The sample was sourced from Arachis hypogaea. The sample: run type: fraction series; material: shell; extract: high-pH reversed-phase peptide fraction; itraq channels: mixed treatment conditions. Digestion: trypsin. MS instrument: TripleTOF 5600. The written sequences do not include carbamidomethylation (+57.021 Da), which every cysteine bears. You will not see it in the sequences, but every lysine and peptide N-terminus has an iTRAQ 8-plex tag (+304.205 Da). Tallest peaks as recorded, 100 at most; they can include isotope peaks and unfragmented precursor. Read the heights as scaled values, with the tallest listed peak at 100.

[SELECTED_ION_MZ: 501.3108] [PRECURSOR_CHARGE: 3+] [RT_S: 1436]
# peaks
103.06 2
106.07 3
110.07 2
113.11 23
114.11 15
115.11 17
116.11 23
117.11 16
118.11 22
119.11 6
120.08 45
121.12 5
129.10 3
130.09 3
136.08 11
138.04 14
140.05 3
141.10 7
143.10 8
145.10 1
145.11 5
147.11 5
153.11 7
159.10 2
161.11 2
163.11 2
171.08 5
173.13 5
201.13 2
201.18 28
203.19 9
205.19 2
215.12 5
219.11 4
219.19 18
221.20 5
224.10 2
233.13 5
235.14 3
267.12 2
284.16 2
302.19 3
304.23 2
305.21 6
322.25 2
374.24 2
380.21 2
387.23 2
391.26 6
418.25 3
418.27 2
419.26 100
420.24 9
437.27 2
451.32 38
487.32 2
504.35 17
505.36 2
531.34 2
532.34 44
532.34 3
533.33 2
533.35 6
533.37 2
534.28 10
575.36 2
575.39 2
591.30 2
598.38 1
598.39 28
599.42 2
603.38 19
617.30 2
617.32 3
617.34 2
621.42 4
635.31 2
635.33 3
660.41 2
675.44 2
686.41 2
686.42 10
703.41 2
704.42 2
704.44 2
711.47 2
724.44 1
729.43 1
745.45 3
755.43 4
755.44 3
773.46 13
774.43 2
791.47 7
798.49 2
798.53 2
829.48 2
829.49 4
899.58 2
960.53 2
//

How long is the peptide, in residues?
Peptide length = 8 residues.

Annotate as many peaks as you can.
- 419.26: b1
- 532.34: b2
- 451.32: y1
- 598.39: y2
- 116.11: tag reporter
- 113.11: tag reporter
- 118.11: tag reporter
- 603.38: b3
- 504.35: a2
- 115.11: tag reporter
- 117.11: tag reporter
- 114.11: tag reporter
- 773.46: b5-18
- 791.47: b5
- 305.21: whole tag
- 391.26: a1
- 533.35: b2 isotope
- 119.11: tag reporter
- 121.12: tag reporter
- 704.42: b4
- 711.47: y3
- 533.33: y7-18^2+
- 575.39: a3
- 686.41: b4-18
- 774.43: b5-17
- 798.49: y4

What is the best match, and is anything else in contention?
NLATSLFK (confidence 0.99)